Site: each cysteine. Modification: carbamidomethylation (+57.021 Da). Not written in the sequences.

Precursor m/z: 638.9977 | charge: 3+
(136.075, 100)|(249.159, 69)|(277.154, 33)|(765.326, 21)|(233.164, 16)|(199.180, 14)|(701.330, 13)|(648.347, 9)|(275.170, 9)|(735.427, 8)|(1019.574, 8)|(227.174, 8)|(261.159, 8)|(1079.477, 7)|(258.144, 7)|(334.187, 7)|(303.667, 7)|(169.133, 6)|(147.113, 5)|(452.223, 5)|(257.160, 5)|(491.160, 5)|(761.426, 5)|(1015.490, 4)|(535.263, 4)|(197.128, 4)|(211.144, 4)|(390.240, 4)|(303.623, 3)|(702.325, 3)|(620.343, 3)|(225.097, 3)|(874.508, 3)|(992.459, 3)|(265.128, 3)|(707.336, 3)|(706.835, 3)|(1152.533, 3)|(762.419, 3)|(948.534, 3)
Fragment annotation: 136.075 imm. Y, 147.113 y1, 169.133 int PV-CO, 197.128 int PV, 199.180 int LI-CO, 211.144 int LP, 225.097 int HS, 227.174 int LI, 249.159 a2, 257.160 y2-H2O, 258.144 y2-NH3, 275.170 y2, 277.154 b2, 334.187 int PVH, 390.240 b3, 452.223 int HSNI, 491.160 int PM(+15.99)MD, 535.263 int PVHSN, 648.347 int PVHSNI, 701.330 y6-CH4SO, 706.835 y12 2+, 707.336 y12 2+ 13C, 765.326 y6, 992.459 y8, 1015.490 y9-CH4SO, 1019.574 b9-H2O, 1079.477 y9
First choice: YLILPVHSNIPM(+15.99)MDQK - 60%; alternatively YLILPVHSNIPMM(+15.99)DQK - 35%
The peaks do not settle the modification site.
Protein match: ATP-dependent RNA helicase DHX30 (DHX30, Q7L2E3)
Protein's organism: Homo sapiens
Neutral mass: 1913.971 Da

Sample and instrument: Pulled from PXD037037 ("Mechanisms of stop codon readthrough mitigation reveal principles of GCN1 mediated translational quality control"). Species in the dataset: Caenorhabditis elegans and Homo sapiens. The sample was digested using trypsin. Instrument: Q Exactive HF; fragmentation: HCD.